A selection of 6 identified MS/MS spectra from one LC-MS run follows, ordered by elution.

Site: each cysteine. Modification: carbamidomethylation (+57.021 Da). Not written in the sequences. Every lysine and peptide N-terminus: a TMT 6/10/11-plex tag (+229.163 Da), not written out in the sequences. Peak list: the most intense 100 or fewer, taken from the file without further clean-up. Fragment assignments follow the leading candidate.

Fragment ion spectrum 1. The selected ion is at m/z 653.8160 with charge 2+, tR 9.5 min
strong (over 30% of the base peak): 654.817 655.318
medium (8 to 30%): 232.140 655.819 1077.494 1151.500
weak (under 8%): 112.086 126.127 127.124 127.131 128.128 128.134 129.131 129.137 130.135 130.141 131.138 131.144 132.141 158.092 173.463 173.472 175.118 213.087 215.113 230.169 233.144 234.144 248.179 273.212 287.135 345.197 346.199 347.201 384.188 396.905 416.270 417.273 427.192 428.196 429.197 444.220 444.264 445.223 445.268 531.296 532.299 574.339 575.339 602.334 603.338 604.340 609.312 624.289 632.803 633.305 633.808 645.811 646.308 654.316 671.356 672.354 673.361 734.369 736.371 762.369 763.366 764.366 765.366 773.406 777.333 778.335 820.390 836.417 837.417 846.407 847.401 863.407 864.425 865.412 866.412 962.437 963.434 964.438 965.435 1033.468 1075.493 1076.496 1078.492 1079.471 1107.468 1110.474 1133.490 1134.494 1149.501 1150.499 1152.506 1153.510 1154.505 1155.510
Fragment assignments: y1 +R at 175.12, y2 +G at 232.14, y4 +PD at 444.22, y9 at 962.44, b1 +D at 345.20, b2 +V at 444.26, b3 +S at 531.30, b4 +A at 602.33, b5 +C at 762.37, b6 +T at 863.41, b8 +PD at 1075.49, y1-NH3 at 158.09, y2-NH3 at 215.11, y4-NH3 at 427.19, a2 at 416.27, a4 at 574.34, a5 at 734.37, imm(R-NH3) at 112.09, cleaved tag at 230.17, reporter at 126.13, reporter at 127.12, reporter at 127.13, reporter at 128.13, reporter at 128.13, reporter at 129.13, reporter at 129.14, reporter at 130.14, reporter at 130.14, reporter at 131.14, reporter at 131.14, reporter iso1 at 132.14, y2 iso1 at 233.14, y2 iso2 at 234.14, b1 iso1 at 346.20, b1 iso2 at 347.20, a2 iso1 at 417.27, y4-NH3 iso1 at 428.20, y4-NH3 iso2 at 429.20, b3 iso1 at 532.30
Best match: DVSACTPDGR (confidence 0.99)
Neutral mass: 1305.617 Da; Order taken from the database: P7-D8

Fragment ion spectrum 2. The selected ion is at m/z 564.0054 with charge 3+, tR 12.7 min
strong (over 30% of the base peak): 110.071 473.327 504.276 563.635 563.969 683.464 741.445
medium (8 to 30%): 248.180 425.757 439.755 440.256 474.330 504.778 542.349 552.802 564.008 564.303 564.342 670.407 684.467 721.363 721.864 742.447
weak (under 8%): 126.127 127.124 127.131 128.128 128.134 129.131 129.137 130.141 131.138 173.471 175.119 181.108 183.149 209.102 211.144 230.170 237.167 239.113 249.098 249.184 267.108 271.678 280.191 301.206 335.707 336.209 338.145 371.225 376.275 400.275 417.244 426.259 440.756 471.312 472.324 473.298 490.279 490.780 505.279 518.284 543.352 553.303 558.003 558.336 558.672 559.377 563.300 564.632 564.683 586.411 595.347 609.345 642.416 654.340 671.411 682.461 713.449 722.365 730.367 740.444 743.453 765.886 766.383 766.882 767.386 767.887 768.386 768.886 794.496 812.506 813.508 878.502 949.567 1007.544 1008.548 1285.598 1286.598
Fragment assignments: y1 +K at 376.28, y2 +P at 473.33, y2++ at 237.17, y3 +I at 586.41, y4 +P at 683.46, y5 +E at 812.51, y6 +H at 949.57, b1 +A at 301.21, b2 +V at 400.28, b3 +A at 471.31, b4 +A at 542.35, b5 +Q at 670.41, b6 +A at 741.45, b7 +H at 878.50, b7++ at 439.76, b8 +E at 1007.54, b8++ at 504.28, b9++ +P at 552.80, b10++ +I at 609.35, y5-H2O at 794.50, a5 at 642.42, a6 at 713.45, precursor-H2O+++ at 558.00, precursor+++ at 564.01, internal AH-CO at 181.11, internal PI-CO at 183.15, internal AH at 209.10, internal PI at 211.14, internal HE-CO at 239.11, internal HE-H2O at 249.10, internal HE at 267.11, internal AHE at 338.15, imm(H) at 110.07, cleaved tag at 230.17, reporter at 126.13, reporter at 127.12, reporter at 127.13, reporter at 128.13, reporter at 128.13, reporter at 129.13, reporter at 129.14, reporter at 130.14, reporter at 131.14, b7++ iso1 at 440.26, b7++ iso2 at 440.76, y2 iso1 at 474.33, b8++ iso1 at 504.78, b8++ iso2 at 505.28, b4 iso1 at 543.35, b9++ iso1 at 553.30, precursor-H2O+++ iso1 at 558.34, precursor-H2O+++ iso2 at 558.67, precursor+++ iso1 at 564.34, b5 iso1 at 671.41, y4 iso1 at 684.47, b6 iso1 at 742.45, b6 iso2 at 743.45, y5 iso1 at 813.51, b8 iso1 at 1008.55
Best match: AVAAQAHEPIPK (confidence 0.99)
Neutral mass: 1688.994 Da; Order taken from the database: none

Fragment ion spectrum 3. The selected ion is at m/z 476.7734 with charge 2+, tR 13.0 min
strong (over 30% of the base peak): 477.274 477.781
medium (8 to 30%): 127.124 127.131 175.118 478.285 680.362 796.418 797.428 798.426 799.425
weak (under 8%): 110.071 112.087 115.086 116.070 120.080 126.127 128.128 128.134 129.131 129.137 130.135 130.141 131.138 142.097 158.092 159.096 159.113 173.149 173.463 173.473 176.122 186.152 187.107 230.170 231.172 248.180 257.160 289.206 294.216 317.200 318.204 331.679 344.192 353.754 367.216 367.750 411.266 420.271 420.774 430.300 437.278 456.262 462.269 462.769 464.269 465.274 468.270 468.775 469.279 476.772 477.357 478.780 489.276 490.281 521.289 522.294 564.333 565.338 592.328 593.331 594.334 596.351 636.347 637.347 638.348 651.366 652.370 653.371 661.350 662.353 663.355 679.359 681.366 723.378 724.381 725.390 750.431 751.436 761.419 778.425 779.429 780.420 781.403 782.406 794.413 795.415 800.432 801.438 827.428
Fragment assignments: y1 +R at 175.12, y5 at 489.28, y6 +F at 636.35, b1 +S at 317.20, b2 +F at 464.27, b3 +G at 521.29, b4 +A at 592.33, b5 +S at 679.36, b6 +V at 778.43, y1-NH3 at 158.09, y2-NH3 at 257.16, y3-NH3 at 344.19, b5-H2O at 661.35, a1 at 289.21, a4 at 564.33, a5 at 651.37, a6 at 750.43, precursor++ at 476.77, imm(R-NH3) at 112.09, imm(F) at 120.08, cleaved tag at 230.17, reporter at 126.13, reporter at 127.12, reporter at 127.13, reporter at 128.13, reporter at 128.13, reporter at 129.13, reporter at 129.14, reporter at 130.14, reporter at 130.14, reporter at 131.14, y1-NH3 iso1 at 159.10, y1 iso1 at 176.12, cleaved tag iso1 at 231.17, b1 iso1 at 318.20
Best match: SFGASVR (confidence 0.99)
Neutral mass: 951.532 Da; Order taken from the database: none

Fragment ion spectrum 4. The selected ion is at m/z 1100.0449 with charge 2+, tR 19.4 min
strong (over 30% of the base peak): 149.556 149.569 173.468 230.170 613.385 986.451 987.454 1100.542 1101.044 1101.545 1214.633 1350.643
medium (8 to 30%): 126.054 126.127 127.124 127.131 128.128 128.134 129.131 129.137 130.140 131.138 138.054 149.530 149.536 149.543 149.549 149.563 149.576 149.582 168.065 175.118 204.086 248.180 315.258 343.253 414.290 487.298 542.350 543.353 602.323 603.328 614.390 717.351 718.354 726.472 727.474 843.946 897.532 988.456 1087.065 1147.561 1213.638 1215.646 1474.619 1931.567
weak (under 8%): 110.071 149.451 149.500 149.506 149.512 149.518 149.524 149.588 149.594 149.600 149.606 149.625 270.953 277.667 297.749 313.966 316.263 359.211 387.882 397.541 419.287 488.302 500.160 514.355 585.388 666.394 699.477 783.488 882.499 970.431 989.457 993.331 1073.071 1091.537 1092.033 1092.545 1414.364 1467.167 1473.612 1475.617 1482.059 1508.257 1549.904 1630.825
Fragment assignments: y1 +R at 175.12, y4 +LQA at 487.30, y5 +D at 602.32, y6 +D at 717.35, y9 +PGD at 986.45, y16 at 1473.61, b1 +I at 343.25, b2 +A at 414.29, b3 +Q at 542.35, b4 +A at 613.39, b5 +I at 726.47, b6 +G at 783.49, b8 +GG at 897.53, b12 at 1213.64, a1 at 315.26, a3 at 514.36, a4 at 585.39, precursor-NH3++ at 1091.54, internal PGDDD at 500.16, cleaved tag at 230.17, reporter at 126.13, reporter at 127.12, reporter at 127.13, reporter at 128.13, reporter at 128.13, reporter at 129.13, reporter at 129.14, reporter at 130.14, reporter at 131.14, y4 iso1 at 488.30, b3 iso1 at 543.35, y5 iso1 at 603.33, b4 iso1 at 614.39, y6 iso1 at 718.35, b5 iso1 at 727.47, y9 iso1 at 987.45, y9 iso2 at 988.46, y9 iso3 at 989.46, precursor-NH3++ iso1 at 1092.03, y16 iso1 at 1474.62, y16 iso2 at 1475.62
Best match: IAQAIGGGGSGDPGDDDLQAR (confidence 0.99)
Neutral mass: 2198.075 Da; Order taken from the database: G9-D12, P13-D15, L18-A20

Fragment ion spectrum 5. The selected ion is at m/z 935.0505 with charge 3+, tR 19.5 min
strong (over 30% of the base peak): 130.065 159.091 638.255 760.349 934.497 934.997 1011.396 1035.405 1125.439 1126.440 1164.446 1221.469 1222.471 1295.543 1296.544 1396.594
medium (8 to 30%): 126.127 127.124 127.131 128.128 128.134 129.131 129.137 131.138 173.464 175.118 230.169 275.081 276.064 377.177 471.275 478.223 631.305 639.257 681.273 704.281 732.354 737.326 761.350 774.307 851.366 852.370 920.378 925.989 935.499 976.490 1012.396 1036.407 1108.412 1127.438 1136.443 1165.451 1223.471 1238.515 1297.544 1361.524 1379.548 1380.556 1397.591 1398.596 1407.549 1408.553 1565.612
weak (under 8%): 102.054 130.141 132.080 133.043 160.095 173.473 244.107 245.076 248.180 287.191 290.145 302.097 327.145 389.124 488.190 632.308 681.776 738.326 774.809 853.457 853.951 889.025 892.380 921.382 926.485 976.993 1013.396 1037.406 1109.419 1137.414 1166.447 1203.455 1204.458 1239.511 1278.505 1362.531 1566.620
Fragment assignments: y1 +R at 175.12, y2 +D at 290.15, y3 +S at 377.18, y4 +T at 478.22, y5 +C at 638.26, y6 +V at 737.33, y7 +N at 851.37, y8 +C at 1011.40, y9 +N at 1125.44, y10 +I at 1238.52, y11 +G at 1295.54, y12 +T at 1396.59, b1 +G at 287.19, b3 +PS at 471.28, b4 +C at 631.31, b5 +E at 760.35, b6 +C at 920.38, b7 +D at 1035.41, b8 +E at 1164.45, b9 +G at 1221.47, b10 +W at 1407.55, b12 +TG at 1565.61, y9-NH3 at 1108.41, b9-H2O at 1203.46, a5 at 732.35, a6 at 892.38, a10 at 1379.55, internal GW at 244.11, internal DE at 245.08, internal NC at 275.08, internal CD at 276.06, internal DEG at 302.10, internal NCN at 389.12, internal NCNV at 488.19, imm(E) at 102.05, imm(C(cam)) at 133.04, imm(W) at 159.09, cleaved tag at 230.17, reporter at 126.13, reporter at 127.12, reporter at 127.13, reporter at 128.13, reporter at 128.13, reporter at 129.13, reporter at 129.14, reporter at 130.14, reporter at 131.14, imm(W) iso1 at 160.10, b4 iso1 at 632.31, y5 iso1 at 639.26, y6 iso1 at 738.33, b5 iso1 at 761.35, y7 iso1 at 852.37, b6 iso1 at 921.38, y8 iso1 at 1012.40, y8 iso2 at 1013.40, b7 iso1 at 1036.41, b7 iso2 at 1037.41, y9-NH3 iso1 at 1109.42, y9 iso1 at 1126.44, y9 iso2 at 1127.44, b8 iso1 at 1165.45, b8 iso2 at 1166.45, b9-H2O iso1 at 1204.46, b9 iso1 at 1222.47, b9 iso2 at 1223.47, y10 iso1 at 1239.51, y11 iso1 at 1296.54, y11 iso2 at 1297.54, a10 iso1 at 1380.56, y12 iso1 at 1397.59, y12 iso2 at 1398.60, b10 iso1 at 1408.55, b12 iso1 at 1566.62
Best match: GPSCECDEGWTGINCNVCTSDR (confidence 0.99)
Neutral mass: 2802.130 Da; Order taken from the database: P2-S3

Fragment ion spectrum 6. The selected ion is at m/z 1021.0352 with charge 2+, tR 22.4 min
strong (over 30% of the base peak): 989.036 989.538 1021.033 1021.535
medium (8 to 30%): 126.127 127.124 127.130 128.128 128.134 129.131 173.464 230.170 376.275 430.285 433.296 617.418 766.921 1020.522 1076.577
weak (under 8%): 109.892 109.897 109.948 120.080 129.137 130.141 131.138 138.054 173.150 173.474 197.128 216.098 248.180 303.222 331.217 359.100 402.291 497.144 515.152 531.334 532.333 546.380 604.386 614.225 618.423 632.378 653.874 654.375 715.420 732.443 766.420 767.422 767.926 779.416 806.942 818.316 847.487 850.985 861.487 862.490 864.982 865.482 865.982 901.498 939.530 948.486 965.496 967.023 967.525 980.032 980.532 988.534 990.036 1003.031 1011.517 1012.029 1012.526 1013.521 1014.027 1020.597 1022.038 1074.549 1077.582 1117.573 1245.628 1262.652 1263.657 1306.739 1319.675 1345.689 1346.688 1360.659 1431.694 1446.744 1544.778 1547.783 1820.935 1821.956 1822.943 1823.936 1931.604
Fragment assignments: y1 +K at 376.28, y2 +G at 433.30, y3 +L at 546.38, y4 +A at 617.42, y5 +D at 732.44, y6 +E at 861.49, y8 +SQ at 1076.58, y9 +W at 1262.65, b1 +T at 331.22, b2 +V at 430.29, b3 +T at 531.33, b4 +T at 632.38, b5 +M[Oxidation] at 779.42, b6 +W at 965.50, y5-NH3 at 715.42, y9-NH3 at 1245.63, y10-CH4SO at 1345.69, y11-CH4SO at 1446.74, y12-CH4SO at 1547.78, b6-CH4SO at 901.50, b7-CH4SO at 988.53, b10-CH4SO at 1360.66, b11-CH4SO at 1431.69, b12-CH4SO at 1544.78, a1 at 303.22, a2 at 402.29, a4 at 604.39, precursor-CH4SO++ at 989.04, precursor-H2O++ at 1012.03, precursor++ at 1021.03, cleaved tag at 230.17, reporter at 126.13, reporter at 127.12, reporter at 127.13, reporter at 128.13, reporter at 128.13, reporter at 129.13, reporter at 129.14, reporter at 130.14, reporter at 131.14, b3 iso1 at 532.33, y4 iso1 at 618.42, y6 iso1 at 862.49, precursor-CH4SO++ iso1 at 989.54, precursor-CH4SO++ iso2 at 990.04, precursor-H2O++ iso1 at 1012.53, precursor++ iso1 at 1021.54, precursor++ iso2 at 1022.04, y8 iso1 at 1077.58, y9 iso1 at 1263.66, y10-CH4SO iso1 at 1346.69
Best match: TVTTM[Oxidation]WSQEDALGK (confidence 0.99)
Neutral mass: 2040.056 Da; Order taken from the database: S7-Q8

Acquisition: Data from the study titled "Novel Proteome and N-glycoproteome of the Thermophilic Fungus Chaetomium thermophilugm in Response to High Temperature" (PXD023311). Organism(s): Thermochaetoides thermophila. The study asks how the thermophilic fungus Chaetomium thermophilum adapts to high temperature. Mycelia grown for 3 days at the minimum, optimum and maximum growth temperatures (30, 50 and 55 °C) were compared by TMT-labelled quantitative proteomics and HILIC-enriched N-glycoproteomics. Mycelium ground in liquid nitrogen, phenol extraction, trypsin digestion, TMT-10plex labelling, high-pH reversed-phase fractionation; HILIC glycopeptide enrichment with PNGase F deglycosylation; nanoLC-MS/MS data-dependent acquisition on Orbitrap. Peptides were produced with trypsin as the protease. The spectra come from Q Exactive Plus, and fragmentation was by HCD.